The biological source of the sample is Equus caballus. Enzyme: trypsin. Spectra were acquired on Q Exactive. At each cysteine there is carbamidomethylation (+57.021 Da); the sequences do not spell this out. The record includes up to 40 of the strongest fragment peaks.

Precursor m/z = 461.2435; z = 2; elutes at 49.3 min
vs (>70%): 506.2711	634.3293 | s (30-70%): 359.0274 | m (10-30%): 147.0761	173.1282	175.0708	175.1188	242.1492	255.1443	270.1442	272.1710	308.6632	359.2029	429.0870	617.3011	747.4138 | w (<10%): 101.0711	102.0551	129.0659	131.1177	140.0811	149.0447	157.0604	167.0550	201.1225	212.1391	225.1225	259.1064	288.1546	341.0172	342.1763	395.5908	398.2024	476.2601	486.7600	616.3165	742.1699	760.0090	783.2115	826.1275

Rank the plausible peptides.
{"SSIQFSPR": 0.99}

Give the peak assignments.
- Imm-Q, 101.0711
- a2, 147.0761
- b2-H2O, 157.0604
- SI-CO internal, 173.1282
- b2, 175.0708
- y1, 175.1188
- SI internal, 201.1225
- IQ internal, 242.1492
- y2-NH3, 255.1443
- b3-H2O, 270.1442
- y2, 272.1710
- b3, 288.1546
- y5-H2O²⁺, 308.6632
- y3-NH3, 342.1763
- y3, 359.2029
- b4-H2O, 398.2024
- y4, 506.2711
- y5-H2O, 616.3165
- y5-NH3, 617.3011
- y5, 634.3293
- y6, 747.4138